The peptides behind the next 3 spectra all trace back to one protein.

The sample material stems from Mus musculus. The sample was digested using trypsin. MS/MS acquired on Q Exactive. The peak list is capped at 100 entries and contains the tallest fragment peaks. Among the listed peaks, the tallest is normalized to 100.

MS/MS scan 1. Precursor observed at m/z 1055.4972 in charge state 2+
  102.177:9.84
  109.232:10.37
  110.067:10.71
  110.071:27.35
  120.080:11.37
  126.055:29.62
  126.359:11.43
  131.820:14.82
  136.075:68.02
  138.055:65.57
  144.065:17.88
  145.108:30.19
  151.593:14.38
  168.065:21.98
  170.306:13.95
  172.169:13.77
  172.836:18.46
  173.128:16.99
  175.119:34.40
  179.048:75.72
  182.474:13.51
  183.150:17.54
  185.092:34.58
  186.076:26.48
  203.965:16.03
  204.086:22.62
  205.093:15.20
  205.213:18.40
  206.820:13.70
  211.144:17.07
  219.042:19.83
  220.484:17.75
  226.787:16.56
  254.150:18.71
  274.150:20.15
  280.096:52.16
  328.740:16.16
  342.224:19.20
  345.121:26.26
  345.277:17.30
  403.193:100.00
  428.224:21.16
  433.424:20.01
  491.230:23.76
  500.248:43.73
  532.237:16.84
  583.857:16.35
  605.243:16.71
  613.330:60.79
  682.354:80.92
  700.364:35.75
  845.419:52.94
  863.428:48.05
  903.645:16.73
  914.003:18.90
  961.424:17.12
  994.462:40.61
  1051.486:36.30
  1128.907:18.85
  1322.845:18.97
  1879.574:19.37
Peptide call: [+144.1021]-EEPISYMGLTYSLTTTC[+57.0215]
Match confidence: 99%
Ions assigned: 179.05 y1 +C[+57.0215]; 280.10 y2 +T; 274.15 b1 +[+144.1021]-E; 403.19 b2 +E; 500.25 b3 +P; 613.33 b4 +I; 700.36 b5 +S; 863.43 b6 +Y; 994.46 b7 +M; 1051.49 b8 +G; 682.35 b5-18; 845.42 b6-18; 183.15 internal PI-28; 211.14 internal PI; 136.08 imm(Y); 145.11 whole tag

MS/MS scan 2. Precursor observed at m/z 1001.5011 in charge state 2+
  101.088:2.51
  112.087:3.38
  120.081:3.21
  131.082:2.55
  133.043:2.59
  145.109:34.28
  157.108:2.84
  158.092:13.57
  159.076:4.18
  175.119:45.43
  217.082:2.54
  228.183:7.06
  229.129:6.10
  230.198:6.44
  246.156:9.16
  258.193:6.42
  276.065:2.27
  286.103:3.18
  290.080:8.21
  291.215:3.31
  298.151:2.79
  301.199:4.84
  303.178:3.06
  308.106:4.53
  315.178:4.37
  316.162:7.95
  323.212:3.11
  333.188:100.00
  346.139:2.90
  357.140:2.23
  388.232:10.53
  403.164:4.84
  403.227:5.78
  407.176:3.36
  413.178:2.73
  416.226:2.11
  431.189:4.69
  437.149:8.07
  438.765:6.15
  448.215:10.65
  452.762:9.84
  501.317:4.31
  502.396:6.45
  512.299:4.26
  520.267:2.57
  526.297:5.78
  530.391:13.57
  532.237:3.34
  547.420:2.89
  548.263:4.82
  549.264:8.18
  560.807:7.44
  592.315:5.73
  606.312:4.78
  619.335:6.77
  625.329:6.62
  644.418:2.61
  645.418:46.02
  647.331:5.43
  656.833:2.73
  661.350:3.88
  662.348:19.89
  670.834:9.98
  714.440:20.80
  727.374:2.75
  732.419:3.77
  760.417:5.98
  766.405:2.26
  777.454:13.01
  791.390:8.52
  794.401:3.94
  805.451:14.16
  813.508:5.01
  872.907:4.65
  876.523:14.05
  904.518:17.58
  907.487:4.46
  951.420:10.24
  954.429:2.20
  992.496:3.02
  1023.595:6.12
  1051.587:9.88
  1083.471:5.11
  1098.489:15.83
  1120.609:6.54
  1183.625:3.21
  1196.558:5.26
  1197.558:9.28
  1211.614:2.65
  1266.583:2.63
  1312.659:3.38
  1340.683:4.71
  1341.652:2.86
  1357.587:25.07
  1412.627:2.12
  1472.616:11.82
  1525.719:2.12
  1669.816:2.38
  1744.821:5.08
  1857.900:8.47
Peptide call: [+144.1021]-IK[+144.1021]DC[+57.0215]VFC[+57.0215]ELTDSAR
Match confidence: 99%
Ions assigned: 175.12 y1 +R; 246.16 y2 +A; 333.19 y3 +S; 448.22 y4 +D; 549.26 y5 +T; 662.35 y6 +L; 791.39 y7 +E; 951.42 y8 +C[+57.0215]; 1098.49 y9 +F; 1197.56 y10 +V; 1357.59 y11 +C[+57.0215]; 1472.62 y12 +D; 1744.82 y13 +K[+144.1021]; 872.91 y13^2+; 258.19 b1 +[+144.1021]-I; 530.39 b2 +K[+144.1021]; 645.42 b3 +D; 805.45 b4 +C[+57.0215]; 904.52 b5 +V; 1051.59 b6 +F; 1211.61 b7 +C[+57.0215]; 606.31 b7^2+; 670.83 b8^2+ +E; 727.37 b9^2+ +L; 1669.82 b11 +TD; 157.11 y1-18; 158.09 y1-17; 229.13 y2-17; 315.18 y3-18; 316.16 y3-17; 431.19 y4-17; 532.24 y5-17; 230.20 a1; 502.40 a2; 777.45 a4; 876.52 a5; 1023.60 a6; 1183.63 a7; 992.50 precursor-18^2+; 131.08 internal SA-28; 159.08 internal SA; 217.08 internal TD; 276.07 internal DC[+57.0215]; 290.08 internal C[+57.0215]E; 308.11 internal FC[+57.0215]; 388.23 internal K[+144.1021]D; 403.16 internal C[+57.0215]EL; 407.18 internal C[+57.0215]VF; 437.15 internal FC[+57.0215]E; 548.26 internal K[+144.1021]DC[+57.0215]; 647.33 internal K[+144.1021]DC[+57.0215]V; 112.09 imm(R-17); 120.08 imm(F); 133.04 imm(C(cam)); 145.11 whole tag

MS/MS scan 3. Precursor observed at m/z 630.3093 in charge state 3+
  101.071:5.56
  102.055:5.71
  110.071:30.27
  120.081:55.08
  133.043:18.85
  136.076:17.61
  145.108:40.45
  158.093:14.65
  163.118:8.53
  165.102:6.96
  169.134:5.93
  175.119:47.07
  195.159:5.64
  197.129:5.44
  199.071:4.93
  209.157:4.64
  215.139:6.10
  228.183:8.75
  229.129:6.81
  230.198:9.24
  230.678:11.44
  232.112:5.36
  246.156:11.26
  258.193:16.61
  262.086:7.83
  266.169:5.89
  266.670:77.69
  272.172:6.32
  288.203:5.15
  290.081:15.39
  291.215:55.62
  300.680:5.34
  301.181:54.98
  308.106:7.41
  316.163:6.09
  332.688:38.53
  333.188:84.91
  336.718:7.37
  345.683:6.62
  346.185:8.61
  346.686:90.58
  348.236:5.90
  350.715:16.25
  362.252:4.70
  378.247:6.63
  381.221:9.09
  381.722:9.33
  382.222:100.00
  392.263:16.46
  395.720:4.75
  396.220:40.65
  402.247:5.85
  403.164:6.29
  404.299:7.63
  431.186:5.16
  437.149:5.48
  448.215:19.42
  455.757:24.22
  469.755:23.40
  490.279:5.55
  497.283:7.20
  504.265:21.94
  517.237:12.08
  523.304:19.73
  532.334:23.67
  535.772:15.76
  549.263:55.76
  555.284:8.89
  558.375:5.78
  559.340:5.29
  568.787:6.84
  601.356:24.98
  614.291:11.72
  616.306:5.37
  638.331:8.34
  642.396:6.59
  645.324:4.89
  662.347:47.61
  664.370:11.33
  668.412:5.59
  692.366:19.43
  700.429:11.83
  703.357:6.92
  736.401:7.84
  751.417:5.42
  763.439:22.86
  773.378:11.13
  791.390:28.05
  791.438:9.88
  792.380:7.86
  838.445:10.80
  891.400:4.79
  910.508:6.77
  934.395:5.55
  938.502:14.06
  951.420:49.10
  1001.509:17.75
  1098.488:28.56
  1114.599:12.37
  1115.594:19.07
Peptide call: [+144.1021]-K[+144.1021]DC[+57.0215]VFC[+57.0215]ELTDSAR
Match confidence: 99%
Ions assigned: 175.12 y1 +R; 246.16 y2 +A; 333.19 y3 +S; 448.22 y4 +D; 549.26 y5 +T; 662.35 y6 +L; 791.39 y7 +E; 951.42 y8 +C[+57.0215]; 1098.49 y9 +F; 209.16 b1^2+ +[+144.1021]-K[+144.1021]; 532.33 b2 +D; 266.67 b2^2+; 692.37 b3 +C[+57.0215]; 346.69 b3^2+; 791.44 b4 +V; 396.22 b4^2+; 938.50 b5 +F; 469.76 b5^2+; 614.29 b7^2+ +C[+57.0215]E; 158.09 y1-17; 229.13 y2-17; 316.16 y3-17; 431.19 y4-17; 645.32 y6-17; 773.38 y7-18; 934.40 y8-17; 664.37 a3; 763.44 a4; 910.51 a5; 197.13 internal LT-18; 215.14 internal LT; 262.09 internal C[+57.0215]E-28; 290.08 internal C[+57.0215]E; 308.11 internal FC[+57.0215]; 403.16 internal C[+57.0215]EL; 437.15 internal FC[+57.0215]E; 102.06 imm(E); 120.08 imm(F); 133.04 imm(C(cam)); 145.11 whole tag

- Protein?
  Sperm acrosome membrane-associated protein 4 (Spaca4, Q80ZQ0).

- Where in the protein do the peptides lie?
  IKDCVFCELTDSAR (20-33), KDCVFCELTDSAR (21-33), EEPISYMGLTYSLTTTC (74-90).

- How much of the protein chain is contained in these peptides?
  Residue count: 31 covered of 127 total (24%).